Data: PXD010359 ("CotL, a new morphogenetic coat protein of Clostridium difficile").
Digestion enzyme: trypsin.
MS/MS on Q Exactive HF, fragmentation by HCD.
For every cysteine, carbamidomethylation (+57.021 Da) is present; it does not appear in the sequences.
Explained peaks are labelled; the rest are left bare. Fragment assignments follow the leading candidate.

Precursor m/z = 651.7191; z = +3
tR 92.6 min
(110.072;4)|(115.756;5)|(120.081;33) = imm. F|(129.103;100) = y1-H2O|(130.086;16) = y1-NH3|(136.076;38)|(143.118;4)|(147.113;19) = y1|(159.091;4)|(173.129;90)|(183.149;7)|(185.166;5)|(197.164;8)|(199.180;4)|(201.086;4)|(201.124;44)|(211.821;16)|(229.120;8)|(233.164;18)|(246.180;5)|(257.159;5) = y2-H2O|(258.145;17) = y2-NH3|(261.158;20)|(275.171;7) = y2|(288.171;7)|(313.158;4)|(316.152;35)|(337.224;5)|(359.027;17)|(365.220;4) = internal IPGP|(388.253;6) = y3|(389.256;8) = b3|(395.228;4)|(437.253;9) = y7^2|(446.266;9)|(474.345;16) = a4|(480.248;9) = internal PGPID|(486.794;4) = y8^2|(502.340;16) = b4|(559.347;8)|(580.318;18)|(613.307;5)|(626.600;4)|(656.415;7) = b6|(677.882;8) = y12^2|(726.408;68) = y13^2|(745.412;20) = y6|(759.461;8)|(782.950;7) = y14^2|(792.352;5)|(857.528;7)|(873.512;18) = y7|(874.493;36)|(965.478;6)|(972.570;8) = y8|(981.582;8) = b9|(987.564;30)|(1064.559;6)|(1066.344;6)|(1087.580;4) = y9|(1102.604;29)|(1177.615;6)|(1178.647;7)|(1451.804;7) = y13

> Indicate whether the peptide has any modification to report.
No reportable modification.

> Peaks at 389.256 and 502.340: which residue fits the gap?
A residue mass of 113.084, that of leucine or isoleucine (L/I), matches the observed gap of 113.084.

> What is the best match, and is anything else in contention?
KLFIPGPIDVKEEVLQK
Reliability: confident
Other contenders: -

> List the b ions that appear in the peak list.
b3, b4, b6 and b9.

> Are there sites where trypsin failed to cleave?
No cut occurred after K1 and K11, so the count is 2.

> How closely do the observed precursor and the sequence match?
The error is +0.4 ppm relative to the theoretical m/z of 651.7188.